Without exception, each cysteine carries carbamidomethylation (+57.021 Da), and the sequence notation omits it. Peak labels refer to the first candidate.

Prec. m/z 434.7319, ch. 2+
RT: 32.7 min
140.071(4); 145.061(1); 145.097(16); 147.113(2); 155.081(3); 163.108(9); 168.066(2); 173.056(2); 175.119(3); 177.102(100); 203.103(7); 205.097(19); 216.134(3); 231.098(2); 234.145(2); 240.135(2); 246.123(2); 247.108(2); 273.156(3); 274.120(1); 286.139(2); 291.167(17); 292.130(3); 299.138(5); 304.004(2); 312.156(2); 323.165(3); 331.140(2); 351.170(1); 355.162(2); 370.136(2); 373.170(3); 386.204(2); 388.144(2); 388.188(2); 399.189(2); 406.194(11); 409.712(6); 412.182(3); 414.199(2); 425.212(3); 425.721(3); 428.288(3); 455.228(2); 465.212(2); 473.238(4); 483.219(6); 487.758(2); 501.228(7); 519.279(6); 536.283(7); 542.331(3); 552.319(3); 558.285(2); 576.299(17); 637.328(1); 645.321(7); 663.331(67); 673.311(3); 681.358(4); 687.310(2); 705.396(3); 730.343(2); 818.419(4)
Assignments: [(147.113, "y1"), (299.138, "a2"), (425.721, "p-H2O++"), (428.288, "y4"), (542.331, "y5"), (705.396, "y6")]
Peptide: YYNAPLK, probability 90%
PTMs: none
Monoisotopic mass: 867.4491 Da
Mass error: +0.2 ppm
Intensity explained: 4%
Cleavages seen: 4 of 6
Protein: Sushi domain containing 1 (SUSD1, A0AAA9TRF2)
Location: 694-700

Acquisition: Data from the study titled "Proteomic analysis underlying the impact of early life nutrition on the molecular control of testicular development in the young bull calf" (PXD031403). organism=Bos taurus. Sample conditions: material: testes parenchyma. Digest: trypsin. MS/MS on Q Exactive, fragmentation by HCD.